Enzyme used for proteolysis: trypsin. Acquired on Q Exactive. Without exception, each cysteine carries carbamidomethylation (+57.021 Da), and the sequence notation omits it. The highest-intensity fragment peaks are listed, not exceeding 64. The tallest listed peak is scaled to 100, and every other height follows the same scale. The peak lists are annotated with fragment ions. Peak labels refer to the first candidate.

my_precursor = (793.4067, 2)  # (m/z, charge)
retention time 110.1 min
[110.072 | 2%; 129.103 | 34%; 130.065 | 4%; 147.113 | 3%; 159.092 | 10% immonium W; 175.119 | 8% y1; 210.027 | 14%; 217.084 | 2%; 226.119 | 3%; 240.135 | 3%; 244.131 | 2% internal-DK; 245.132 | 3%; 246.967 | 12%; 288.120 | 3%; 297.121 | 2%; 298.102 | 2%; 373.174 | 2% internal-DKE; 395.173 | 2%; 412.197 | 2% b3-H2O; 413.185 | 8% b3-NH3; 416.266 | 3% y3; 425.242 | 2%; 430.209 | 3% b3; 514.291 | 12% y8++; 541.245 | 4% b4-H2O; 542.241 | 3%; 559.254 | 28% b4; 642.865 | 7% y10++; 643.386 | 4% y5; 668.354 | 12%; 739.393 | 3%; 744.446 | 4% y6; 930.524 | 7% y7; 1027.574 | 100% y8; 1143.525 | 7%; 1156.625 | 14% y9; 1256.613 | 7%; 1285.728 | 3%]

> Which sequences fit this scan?
#1 WDKEPWTNLQLR (99%)

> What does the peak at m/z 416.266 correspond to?
At m/z 416.266: y3, corresponding to the last 3 residues (QLR), charge 1+.

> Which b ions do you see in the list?
b3 and b4.

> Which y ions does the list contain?
y1, y3, y5, y6, y7, y8, y9 and y10.